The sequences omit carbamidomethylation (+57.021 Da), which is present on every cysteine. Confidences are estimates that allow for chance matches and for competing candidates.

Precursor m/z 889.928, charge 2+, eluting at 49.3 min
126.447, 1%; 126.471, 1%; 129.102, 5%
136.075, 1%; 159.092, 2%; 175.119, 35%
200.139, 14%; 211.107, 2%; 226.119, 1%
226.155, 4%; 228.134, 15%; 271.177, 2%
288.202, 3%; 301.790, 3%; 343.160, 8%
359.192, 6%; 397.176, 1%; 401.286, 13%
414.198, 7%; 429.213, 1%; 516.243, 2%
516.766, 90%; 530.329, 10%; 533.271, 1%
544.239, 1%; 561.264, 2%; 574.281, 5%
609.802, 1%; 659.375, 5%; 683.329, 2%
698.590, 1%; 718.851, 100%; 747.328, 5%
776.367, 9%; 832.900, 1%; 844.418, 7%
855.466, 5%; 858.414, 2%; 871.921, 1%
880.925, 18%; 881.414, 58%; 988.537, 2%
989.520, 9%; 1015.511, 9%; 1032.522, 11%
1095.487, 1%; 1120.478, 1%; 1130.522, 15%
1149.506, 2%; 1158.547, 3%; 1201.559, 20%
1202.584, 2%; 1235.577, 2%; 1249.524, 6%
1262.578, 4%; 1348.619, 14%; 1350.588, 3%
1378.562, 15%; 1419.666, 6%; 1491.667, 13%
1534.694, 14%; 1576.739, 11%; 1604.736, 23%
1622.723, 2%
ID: NLDAFADCGREELIR 0.99
Modifications: only the fixed ones; Chemical formula: C74H119N23O26S; Theoretical neutral mass: 1777.8417 Da; Intensity explained: 85%; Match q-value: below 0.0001; From protein: Proteasome subunit alpha type (SMACR_06621, A0A8S8ZIE7); Protein positions: 175-189; Protein's organism: Sordaria macrospora; Precursor neutral mass: 1777.841 Da
Fragment ions: 175.119: y1; 200.139: a2; 211.107: b2-NH3; 228.134: b2; 271.177: y2-NH3; 288.202: y2; 343.160: b3; 401.286: y3; 414.198: b4; 516.766: y8++; 530.329: y4; 533.271: a5; 544.239: b5-NH3; 561.264: b5; 574.281: y9++; 609.802: y10++; 659.375: y5; 683.329: y11++; 718.851: y12++; 747.328: b7; 776.367: y13++; 832.900: y14++; 855.466: y7-NH3; 880.925: p-H2O++; 881.414: p-NH3++; 1032.522: y8; 1120.478: b10; 1130.522: y9-NH3; 1201.559: y10-NH3; 1249.524: b11; 1348.619: y11-NH3; 1378.562: b12; 1419.666: y12-NH3; 1534.694: y13-NH3; 1576.739: a14; 1604.736: b14

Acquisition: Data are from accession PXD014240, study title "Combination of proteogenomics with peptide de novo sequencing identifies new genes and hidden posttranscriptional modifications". The sample derives from Sordaria macrospora. Proteins were digested with trypsin.